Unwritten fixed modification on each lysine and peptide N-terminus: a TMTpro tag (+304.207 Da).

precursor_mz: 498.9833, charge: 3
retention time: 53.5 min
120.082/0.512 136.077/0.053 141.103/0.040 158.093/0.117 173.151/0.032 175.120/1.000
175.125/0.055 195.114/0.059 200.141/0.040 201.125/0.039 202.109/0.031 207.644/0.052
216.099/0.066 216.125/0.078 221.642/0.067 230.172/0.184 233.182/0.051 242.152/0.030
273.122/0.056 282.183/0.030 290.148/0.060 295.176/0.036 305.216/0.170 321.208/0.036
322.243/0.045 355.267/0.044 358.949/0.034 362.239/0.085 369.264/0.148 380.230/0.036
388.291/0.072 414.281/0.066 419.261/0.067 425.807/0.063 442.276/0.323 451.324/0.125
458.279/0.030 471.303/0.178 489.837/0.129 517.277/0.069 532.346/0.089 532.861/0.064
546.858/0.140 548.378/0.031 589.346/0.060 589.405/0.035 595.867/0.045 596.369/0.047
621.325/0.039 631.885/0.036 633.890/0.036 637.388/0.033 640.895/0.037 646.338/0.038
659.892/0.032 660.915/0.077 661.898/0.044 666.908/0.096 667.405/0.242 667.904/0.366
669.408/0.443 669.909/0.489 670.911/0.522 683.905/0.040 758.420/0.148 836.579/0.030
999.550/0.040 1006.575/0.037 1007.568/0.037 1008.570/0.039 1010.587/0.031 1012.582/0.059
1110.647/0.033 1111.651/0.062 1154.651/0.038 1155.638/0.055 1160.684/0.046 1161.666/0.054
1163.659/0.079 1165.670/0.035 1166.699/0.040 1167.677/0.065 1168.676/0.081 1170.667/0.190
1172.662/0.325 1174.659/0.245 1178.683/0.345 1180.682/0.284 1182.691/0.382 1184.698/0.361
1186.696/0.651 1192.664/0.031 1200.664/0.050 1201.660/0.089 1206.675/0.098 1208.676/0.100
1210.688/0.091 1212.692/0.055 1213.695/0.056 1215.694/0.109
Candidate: KLQNLDR
Posterior probability: 0.95
Lower-ranked matches: none close
PTMs: only the fixed ones | Calculated mass: 1493.9175 Da | Bond coverage: 6 of 6 | Protein match: Angiotensin-converting enzyme (Ace, P09470) | Location: 728-734 | Taxon: Mus musculus | Measured neutral mass: 1493.928 Da
What each peak is: 175.12 [y1+]; 290.15 [y2+]; 517.28 [y4+]; 758.42 [y6+]; 369.26 [b1++]; 425.81 [b2++]; 489.84 [b3++]; 546.86 [b4++]; 660.92 [b6++]; 158.09 [y1-NH3+]; 273.12 [y2-NH3+]; 305.22 [intact tag]

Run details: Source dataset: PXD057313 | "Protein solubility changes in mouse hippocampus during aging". Species sampled: Mus musculus. Enzyme: trypsin. Instrument: Orbitrap Exploris 480, HCD.